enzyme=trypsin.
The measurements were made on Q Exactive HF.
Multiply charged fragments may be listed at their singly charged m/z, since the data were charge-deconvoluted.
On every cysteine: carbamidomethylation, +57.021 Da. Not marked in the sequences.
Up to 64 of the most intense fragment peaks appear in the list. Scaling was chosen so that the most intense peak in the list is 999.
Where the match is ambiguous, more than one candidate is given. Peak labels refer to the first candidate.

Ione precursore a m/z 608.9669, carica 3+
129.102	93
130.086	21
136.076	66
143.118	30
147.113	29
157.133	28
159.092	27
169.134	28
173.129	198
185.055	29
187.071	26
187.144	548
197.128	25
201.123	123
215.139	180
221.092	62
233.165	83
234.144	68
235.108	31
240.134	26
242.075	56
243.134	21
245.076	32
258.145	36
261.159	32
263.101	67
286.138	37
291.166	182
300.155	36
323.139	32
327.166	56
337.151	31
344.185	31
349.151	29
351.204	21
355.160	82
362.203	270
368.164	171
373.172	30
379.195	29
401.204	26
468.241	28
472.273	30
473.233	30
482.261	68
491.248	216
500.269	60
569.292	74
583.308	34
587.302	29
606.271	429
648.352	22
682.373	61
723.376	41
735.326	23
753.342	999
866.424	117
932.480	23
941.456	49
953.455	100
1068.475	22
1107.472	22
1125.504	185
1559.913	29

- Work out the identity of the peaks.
  147.113,y1
234.144,y2
291.166,y3
362.203,y4
491.248,y5
606.271,y6
753.342,y7
866.424,y8
953.455,y9
1068.475,y10
1125.504,y11
215.139,b2
344.185,b3
401.204,b4
500.269,b5
587.302,b6
129.102,y1-H2O
130.086,y1-NH3
473.233,y5-H2O
735.326,y7-H2O
368.164,y7-H2O++
197.128,b2-H2O
482.261,b5-H2O
569.292,b6-H2O
682.373,b7-H2O
941.456,b10-H2O
187.144,a2
472.273,a5
173.129,SI-CO internal
187.071,EG internal
201.123,SI internal
233.165,LF-CO internal
235.108,FD-CO internal
240.134,SIG-H2O internal
243.134,LE internal
245.076,DE internal
258.145,SIG internal
261.159,LF internal
263.101,FD internal
286.138,EGV internal
300.155,LEG internal
373.172,EGVS internal

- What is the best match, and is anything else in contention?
  TLEGVSIGDSLFDEAGSK
Estimated confidence: firm
Other contenders: nothing close

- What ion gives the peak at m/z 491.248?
  Assignment for m/z 491.248: y5, i.e. the last 5 residues (EAGSK), charge 1+.

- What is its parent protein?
  Phosphoglycerate kinase (BJF96_g5178, A0AA44WH10), residues 247 to 264; it is shared, with other genes numbering 1.